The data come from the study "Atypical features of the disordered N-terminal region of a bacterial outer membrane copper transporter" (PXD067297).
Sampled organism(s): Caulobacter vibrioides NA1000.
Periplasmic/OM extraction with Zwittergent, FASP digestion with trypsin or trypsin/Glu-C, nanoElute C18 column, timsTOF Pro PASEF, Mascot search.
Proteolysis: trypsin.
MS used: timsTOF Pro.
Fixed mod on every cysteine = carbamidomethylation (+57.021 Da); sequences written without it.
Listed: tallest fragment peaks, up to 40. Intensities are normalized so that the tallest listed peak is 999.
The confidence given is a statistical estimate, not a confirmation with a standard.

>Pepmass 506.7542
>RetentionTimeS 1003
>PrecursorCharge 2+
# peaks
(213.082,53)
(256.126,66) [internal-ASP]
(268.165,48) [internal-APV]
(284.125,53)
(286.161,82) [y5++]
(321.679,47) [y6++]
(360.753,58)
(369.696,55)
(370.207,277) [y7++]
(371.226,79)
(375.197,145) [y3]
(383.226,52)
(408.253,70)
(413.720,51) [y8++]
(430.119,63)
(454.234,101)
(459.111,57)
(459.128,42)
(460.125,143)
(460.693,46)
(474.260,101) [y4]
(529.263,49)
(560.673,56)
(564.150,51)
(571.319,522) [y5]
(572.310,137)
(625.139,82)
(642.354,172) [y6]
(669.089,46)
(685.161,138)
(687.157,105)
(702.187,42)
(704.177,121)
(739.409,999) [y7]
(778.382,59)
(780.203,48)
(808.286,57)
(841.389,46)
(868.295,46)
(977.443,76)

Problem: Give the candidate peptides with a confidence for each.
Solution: DASPAPVAER
Estimated probability: 99%

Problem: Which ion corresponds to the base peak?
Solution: The peak at m/z 739.409 comes from y7, that is, the last 7 residues (PAPVAER), charge 1+.